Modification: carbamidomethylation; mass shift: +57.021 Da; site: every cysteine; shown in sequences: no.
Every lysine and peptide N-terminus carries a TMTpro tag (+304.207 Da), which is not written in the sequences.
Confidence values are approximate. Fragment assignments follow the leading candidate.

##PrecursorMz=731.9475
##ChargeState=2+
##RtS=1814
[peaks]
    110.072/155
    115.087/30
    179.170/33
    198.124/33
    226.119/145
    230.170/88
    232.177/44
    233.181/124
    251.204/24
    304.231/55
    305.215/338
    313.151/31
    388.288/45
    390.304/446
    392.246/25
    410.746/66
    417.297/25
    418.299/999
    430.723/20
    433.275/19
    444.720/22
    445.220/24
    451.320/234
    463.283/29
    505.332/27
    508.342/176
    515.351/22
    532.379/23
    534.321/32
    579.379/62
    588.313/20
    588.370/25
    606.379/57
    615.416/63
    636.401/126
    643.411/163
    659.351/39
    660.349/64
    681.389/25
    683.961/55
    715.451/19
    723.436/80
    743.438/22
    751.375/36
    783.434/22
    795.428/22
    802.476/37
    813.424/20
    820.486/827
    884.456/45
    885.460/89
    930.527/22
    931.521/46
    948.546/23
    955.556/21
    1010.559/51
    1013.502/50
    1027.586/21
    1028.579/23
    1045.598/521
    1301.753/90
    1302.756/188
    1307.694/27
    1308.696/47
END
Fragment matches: 451.320 [y1 +K], 508.342 [y2 +G], 579.379 [y3 +A], 636.401 [y4 +G], 723.436 [y5 +S], 820.486 [y6 +P], 410.746 [y6 2+], 948.546 [y7 +Q], 1045.598 [y8 +P], 418.299 [b1 +L], 515.351 [b2 +P], 643.411 [b3 +Q], 955.556 [b7], 802.476 [y6-H2O], 930.527 [y7-H2O], 931.521 [y7-NH3], 1027.586 [y8-H2O], 1028.579 [y8-NH3], 390.304 [a1], 615.416 [a3], 198.124 [internal PQ-CO], 226.119 [internal PQ], 313.151 [internal QPS], 305.215 [cleaved tag]
Candidate: LPQPSGAGK
How sure: 99%
Close rivals: none in contention
Bonds covered: 8 of 8
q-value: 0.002
From protein: Zinc finger C2HC domain-containing protein 1A (ZC2HC1A, Q96GY0)
Precursor neutral mass: 1461.880 Da
Order not fixed by the main ion series: none

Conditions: The sample was taken from Homo sapiens. Conditions of this sample: material: cells; health: childhood B cell precursor acute lymphoblastic leukemia; extract: soluble protein after heat treatment; fraction: 56. Proteins were proteolysed with trypsin. These are HCD spectra acquired on Q Exactive HF.